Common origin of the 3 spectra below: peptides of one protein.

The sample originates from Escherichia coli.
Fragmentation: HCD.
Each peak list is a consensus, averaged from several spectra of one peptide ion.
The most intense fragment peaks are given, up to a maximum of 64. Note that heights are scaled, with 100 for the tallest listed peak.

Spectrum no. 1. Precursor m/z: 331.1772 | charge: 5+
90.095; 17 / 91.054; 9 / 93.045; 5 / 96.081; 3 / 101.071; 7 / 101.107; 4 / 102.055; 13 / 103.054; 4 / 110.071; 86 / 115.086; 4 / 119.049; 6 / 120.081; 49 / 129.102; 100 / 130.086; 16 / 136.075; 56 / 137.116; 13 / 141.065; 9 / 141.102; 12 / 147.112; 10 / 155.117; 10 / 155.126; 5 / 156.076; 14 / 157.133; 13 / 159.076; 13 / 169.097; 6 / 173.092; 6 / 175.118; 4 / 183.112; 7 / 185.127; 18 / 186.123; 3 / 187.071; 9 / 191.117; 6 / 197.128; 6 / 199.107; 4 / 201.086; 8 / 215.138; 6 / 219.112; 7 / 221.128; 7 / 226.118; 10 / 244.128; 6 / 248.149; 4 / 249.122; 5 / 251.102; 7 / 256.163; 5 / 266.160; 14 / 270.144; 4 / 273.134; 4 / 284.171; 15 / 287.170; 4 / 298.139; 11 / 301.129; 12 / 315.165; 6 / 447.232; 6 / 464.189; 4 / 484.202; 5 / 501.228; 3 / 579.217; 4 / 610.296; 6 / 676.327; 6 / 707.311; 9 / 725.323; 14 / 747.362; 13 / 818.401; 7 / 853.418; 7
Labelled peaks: 147.112 y1 | 284.171 y2 | 447.232 y3 | 610.296 y4 | 725.323 y5 | 853.418 y6 | 129.102 y1-H2O | 130.086 y1-NH3 | 266.160 y2-H2O | 707.311 y5-H2O | 464.189 YYH internal | 579.217 DYYH internal | 101.107 imm(K) | 102.055 imm(E) | 110.071 imm(H) | 120.081 imm(F) | 136.075 imm(Y)
Putative peptide: TK[+8.0142]TFAEIKDYYHK
Certainty: 0.99

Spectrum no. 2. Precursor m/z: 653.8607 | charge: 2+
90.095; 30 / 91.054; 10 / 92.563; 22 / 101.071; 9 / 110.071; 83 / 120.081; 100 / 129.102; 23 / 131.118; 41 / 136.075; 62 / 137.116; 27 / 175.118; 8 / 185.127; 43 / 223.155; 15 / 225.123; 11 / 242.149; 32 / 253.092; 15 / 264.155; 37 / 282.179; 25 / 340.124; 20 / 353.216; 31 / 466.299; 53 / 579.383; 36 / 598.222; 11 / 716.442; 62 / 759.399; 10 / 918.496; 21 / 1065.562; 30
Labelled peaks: 185.127 y1 | 282.179 y2 | 353.216 y3 | 466.299 y4 | 579.383 y5 | 716.442 y6 | 918.496 y8 | 1065.562 y9 | 242.149 b2 | 225.123 b2-NH3 | 253.092 DH internal | 340.124 SDH internal | 101.071 imm(Q) | 110.071 imm(H) | 120.081 imm(F)
Putative peptide: IQFSDHIIAPR[+10.0083]
Certainty: 0.99

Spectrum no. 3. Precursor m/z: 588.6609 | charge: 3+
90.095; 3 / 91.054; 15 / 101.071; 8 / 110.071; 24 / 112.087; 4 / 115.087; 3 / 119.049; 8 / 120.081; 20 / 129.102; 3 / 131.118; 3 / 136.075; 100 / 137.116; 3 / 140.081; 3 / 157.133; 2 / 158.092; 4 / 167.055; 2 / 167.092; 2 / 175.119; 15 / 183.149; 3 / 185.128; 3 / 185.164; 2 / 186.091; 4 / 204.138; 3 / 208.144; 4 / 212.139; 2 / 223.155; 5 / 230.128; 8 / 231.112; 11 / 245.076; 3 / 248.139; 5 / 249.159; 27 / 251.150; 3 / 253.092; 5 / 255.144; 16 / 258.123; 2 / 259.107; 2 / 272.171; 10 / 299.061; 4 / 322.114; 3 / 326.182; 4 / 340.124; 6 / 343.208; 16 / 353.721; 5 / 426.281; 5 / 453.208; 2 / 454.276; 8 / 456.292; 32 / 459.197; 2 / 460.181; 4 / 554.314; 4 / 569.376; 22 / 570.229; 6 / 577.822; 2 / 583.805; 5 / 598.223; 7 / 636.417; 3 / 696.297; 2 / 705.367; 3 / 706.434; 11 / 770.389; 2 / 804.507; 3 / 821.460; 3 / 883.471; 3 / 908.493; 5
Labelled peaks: 175.119 y1 | 272.171 y2 | 343.208 y3 | 456.292 y4 | 569.376 y5 | 706.434 y6 | 353.721 y6^2+ | 821.460 y7 | 908.493 y8 | 158.092 y1-NH3 | 255.144 y2-NH3 | 326.182 y3-NH3 | 583.805 y10-NH3^2+ | 157.133 IA-CO internal | 185.128 IA internal | 223.155 HI-CO internal | 251.150 HI internal | 253.092 DH internal | 322.114 SDH-H2O internal | 340.124 SDH internal | 453.208 SDHI internal | 101.071 imm(Q) | 110.071 imm(H) | 112.087 imm(R-NH3) | 120.081 imm(F) | 136.075 imm(Y)
Putative peptide: APK[+8.0142]YIQFSDHIIAPR
Certainty: 0.99

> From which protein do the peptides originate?
Metal-binding protein ZinT (zinT, P76344).

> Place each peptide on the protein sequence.
TKTFAEIKDYYHK (87-99), APKYIQFSDHIIAPR (158-172), IQFSDHIIAPR (162-172).

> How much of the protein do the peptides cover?
28/216 residues (13%).